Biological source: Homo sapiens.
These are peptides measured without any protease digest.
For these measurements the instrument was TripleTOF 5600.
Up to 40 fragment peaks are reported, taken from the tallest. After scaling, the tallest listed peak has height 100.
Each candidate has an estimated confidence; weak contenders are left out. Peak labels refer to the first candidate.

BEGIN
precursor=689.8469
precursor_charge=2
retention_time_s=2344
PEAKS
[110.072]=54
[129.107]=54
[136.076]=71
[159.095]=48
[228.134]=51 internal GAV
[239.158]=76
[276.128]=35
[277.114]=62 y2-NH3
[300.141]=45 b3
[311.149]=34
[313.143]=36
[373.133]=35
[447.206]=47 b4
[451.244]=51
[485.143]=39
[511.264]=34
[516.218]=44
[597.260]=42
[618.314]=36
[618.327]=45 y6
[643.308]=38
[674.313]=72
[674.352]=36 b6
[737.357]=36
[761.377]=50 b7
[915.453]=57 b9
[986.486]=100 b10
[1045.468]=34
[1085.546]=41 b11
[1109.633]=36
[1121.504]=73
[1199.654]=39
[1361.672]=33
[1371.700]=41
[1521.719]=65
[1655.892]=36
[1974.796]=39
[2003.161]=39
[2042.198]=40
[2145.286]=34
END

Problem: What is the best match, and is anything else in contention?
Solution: PAMFNISPGAVQF
Reliability: 99%
Also possible: none in contention

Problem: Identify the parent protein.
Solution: NudC domain-containing protein 3 (NUDCD3, Q8IVD9), residues 349 to 361.

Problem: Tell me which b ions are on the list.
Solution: b3, b4, b6, b7, b9, b10 and b11.